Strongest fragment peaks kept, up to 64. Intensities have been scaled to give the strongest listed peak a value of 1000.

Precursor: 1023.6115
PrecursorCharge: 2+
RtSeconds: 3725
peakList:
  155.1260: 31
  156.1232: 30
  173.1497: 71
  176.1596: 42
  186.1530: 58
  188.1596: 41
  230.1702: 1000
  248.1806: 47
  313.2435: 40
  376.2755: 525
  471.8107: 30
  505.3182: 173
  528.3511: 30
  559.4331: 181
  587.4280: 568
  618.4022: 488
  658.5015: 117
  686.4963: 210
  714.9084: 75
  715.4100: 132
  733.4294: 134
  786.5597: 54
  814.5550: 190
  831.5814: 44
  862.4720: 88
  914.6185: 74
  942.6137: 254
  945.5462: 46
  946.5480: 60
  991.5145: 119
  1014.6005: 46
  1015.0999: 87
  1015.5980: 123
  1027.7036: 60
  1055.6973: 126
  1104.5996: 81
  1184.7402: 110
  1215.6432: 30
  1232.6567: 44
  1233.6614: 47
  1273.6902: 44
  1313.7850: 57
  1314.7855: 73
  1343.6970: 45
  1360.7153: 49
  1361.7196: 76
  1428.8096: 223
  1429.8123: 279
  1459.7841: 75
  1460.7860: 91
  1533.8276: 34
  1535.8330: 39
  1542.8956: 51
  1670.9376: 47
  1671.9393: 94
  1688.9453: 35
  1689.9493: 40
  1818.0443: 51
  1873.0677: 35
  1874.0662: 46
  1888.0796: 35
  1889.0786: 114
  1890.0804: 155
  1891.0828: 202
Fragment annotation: y1 +K[TMT6plex] = 376.2755; y2 +E = 505.3182; y3 +L = 618.4022; y4 +D = 733.4294; y5 +E = 862.4720; y6 +E = 991.5145; y7 +I = 1104.5996; y8 +Q = 1232.6567; y9 +Q = 1360.7153; y10 +V = 1459.7841; b1 +[TMT6plex]-K[TMT6plex] = 587.4280; b2 +V = 686.4963; b3 +Q = 814.5550; b4 +Q = 942.6137; b5 +I = 1055.6973; b5(2+) = 528.3511; b6 +E = 1184.7402; b7 +E = 1313.7850; b8 +D = 1428.8096; b8(2+) = 714.9084; b10 +LE = 1670.9376; y9-17 = 1343.6970; a1 = 559.4331; a2 = 658.5015; a3 = 786.5597; a4 = 914.6185; a5 = 1027.7036; p-18(2+) = 1014.6005; p-17(2+) = 1015.0999; tag ion = 230.1702; p-17(2+) 13C = 1015.5980; y8 13C = 1233.6614; b7 13C = 1314.7855; y9 13C = 1361.7196; b8 13C = 1429.8123; y10 13C = 1460.7860; b10 13C = 1671.9393
Best hit: [TMT6plex]-K[TMT6plex]VQQIEEDLEK[TMT6plex]
Match confidence: 0.99
Calculated mass: 2045.1977 Da | Explained intensity: 79% | Bonds covered: 10 of 10 | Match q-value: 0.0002 | From protein: Tropomyosin-2 (Tm2, P09491) | Taxon: Drosophila melanogaster | Residues the ladder does not order: none

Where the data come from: The sample material stems from Drosophila melanogaster. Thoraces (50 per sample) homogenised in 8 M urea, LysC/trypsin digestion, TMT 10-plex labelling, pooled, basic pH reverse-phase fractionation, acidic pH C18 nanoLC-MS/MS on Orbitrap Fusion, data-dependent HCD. Conditions of this sample: run type: fraction series; strain: w1118; material: thorax (skeletal muscle), male; mixed conditions: age 1 week and 8 weeks; fraction: 15. Protease: trypsin. Spectra were recorded on Orbitrap Fusion using HCD fragmentation.